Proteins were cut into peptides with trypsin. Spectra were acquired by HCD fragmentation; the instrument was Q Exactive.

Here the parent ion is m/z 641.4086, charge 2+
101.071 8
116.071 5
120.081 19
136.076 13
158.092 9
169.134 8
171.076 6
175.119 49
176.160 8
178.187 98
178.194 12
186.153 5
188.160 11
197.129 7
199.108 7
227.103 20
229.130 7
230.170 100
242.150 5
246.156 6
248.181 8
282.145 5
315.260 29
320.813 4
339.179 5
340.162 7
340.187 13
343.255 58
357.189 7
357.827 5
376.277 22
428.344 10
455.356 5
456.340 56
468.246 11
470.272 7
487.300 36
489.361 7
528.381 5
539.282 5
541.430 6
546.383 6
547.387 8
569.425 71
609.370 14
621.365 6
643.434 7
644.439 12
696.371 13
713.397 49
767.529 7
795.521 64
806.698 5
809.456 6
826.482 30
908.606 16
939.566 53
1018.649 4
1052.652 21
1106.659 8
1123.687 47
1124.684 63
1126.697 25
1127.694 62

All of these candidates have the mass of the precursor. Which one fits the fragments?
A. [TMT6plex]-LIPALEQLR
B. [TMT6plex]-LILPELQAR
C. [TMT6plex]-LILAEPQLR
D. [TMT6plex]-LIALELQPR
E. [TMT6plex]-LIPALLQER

B. Matched ions (b and y): 5 for A, 11 for B, 7 for C, 5 for D and 5 for E.

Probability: 0.99
Identified fragments:
  101.071 Imm-Q
  158.092 y1-NH3
  175.119 y1
  199.108 int PE-CO
  227.103 int PE
  229.130 y2-NH3
  230.170 whole tag
  242.150 int LQ
  246.156 y2
  315.260 a1
  340.187 int LPE
  343.255 b1
  357.189 y3-NH3
  428.344 a2
  456.340 b2
  468.246 int PELQ
  470.272 y4-NH3
  487.300 y4
  539.282 int PELQA
  541.430 a3
  569.425 b3
  696.371 y6-NH3
  713.397 y6
  767.529 a5
  795.521 b5
  809.456 y7-NH3
  826.482 y7
  908.606 b6
  939.566 y8
  1018.649 b7-H2O